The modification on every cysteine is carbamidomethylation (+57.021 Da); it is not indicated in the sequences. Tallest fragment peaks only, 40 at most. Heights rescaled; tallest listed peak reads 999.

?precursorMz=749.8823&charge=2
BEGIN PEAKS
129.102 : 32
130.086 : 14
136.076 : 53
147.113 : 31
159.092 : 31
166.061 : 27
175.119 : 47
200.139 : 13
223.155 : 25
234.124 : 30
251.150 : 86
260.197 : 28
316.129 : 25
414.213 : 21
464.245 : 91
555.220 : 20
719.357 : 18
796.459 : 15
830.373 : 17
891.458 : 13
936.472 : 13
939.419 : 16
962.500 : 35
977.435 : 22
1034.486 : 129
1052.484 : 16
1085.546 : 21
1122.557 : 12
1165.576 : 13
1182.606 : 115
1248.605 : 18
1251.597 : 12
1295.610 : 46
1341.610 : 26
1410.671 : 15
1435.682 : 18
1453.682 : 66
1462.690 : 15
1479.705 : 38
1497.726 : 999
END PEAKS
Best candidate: LHYSN(deam)DVFYVLK (favoured)
Identified fragments: y1 (147.113), y2 (260.197), y9 (1085.546), y10 (1248.605), b2 (251.150), b3 (414.213), b7 (830.373), b8 (977.435), y1-H2O (129.102), y1-NH3 (130.086), a2 (223.155), Imm-Y (136.076)

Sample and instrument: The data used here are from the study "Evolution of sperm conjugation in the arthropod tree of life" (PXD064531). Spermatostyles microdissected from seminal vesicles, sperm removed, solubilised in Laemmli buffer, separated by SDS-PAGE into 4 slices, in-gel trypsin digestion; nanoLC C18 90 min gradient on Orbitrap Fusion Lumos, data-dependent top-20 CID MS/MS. Conditions of this sample: organism: Cuerna striata; material: spermatostyles (pooled from several males); extract: SDS-PAGE gel slice, in-gel tryptic digest; fraction: gel slice 4. Protein digestion was performed with trypsin. Analysis was carried out on Orbitrap Fusion Lumos.